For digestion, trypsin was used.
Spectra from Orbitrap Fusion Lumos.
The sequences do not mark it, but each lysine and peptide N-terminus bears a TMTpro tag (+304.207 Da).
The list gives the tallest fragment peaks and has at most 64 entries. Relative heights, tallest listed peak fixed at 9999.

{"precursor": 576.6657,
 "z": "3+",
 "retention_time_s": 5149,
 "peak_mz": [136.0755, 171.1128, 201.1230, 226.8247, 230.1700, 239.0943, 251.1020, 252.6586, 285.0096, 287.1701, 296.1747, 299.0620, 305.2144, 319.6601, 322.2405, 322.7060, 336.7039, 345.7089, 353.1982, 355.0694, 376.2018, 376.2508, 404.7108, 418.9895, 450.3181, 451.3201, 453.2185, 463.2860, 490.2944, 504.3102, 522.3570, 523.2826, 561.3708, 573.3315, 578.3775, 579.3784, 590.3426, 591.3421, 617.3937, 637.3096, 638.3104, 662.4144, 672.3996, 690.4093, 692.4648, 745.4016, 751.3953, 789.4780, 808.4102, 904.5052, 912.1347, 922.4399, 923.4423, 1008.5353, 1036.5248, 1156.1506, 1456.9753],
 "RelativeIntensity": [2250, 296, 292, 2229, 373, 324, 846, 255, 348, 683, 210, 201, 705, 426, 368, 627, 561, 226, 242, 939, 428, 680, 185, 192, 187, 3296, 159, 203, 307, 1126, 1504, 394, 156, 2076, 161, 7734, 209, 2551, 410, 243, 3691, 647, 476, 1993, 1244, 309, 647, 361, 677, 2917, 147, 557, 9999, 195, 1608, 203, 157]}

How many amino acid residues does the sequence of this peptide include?
It contains 10 residues.

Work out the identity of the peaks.
451.3201 y1 +K, 522.3570 y2 +A, 579.3784 y3 +G, 692.4648 y4 +L, 523.2826 b1 +W(+31.99), 638.3104 b2 +D, 751.3953 b3 +L, 808.4102 b4 +G, 923.4423 b5 +D, 1036.5248 b6 +I, 561.3708 y3-H2O, 1008.5353 a6, 171.1128 internal-LG, 305.2144 cleaved tag

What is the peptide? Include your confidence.
1) W(+31.99)DLGDILGAK [90%]

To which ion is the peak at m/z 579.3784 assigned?
m/z 579.3784: y3, the last 3 residues (GAK), charge 1+.